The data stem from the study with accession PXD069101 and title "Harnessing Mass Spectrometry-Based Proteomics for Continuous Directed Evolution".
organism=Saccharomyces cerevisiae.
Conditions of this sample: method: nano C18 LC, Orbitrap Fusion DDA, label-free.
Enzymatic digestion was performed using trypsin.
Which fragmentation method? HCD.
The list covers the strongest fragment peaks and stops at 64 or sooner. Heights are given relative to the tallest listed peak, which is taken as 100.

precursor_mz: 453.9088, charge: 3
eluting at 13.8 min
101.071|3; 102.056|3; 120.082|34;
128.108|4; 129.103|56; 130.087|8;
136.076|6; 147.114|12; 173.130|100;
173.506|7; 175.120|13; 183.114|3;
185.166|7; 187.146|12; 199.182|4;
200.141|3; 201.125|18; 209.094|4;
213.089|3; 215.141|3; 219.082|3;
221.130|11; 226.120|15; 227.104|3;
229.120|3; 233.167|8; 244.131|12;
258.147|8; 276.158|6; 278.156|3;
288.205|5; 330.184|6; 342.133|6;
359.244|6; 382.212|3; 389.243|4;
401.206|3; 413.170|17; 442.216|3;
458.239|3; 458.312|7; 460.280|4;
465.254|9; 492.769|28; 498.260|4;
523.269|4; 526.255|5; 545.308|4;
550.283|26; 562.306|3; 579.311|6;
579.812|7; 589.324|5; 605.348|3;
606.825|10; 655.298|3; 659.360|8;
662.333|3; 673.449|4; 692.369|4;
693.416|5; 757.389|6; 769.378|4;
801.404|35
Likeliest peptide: FLDARPDEQLR
Estimated confidence: 99%
Elemental formula: C59H94N18O19
Calculated mass: 1358.6943 Da
Mass error: +7.6 ppm
Cleavages seen: 7 of 10
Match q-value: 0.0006
Protein match: Ribosome assembly protein 1 (RIA1, P53893)
Protein positions: 56-66
Species: Saccharomyces cerevisiae
Order taken from the database: A4-R5, P6-D7, E8-Q9
Peak labels:
- y_1, 175.120
- y_2, 288.205
- y_4, 545.308
- y_6, 757.389
- y_8²⁺, 492.769
- y_9²⁺, 550.283
- y_10²⁺, 606.825
- a_2, 233.167
- internal PDE, 342.133
- imm(Q), 101.071
- imm(E), 102.056
- imm(F), 120.082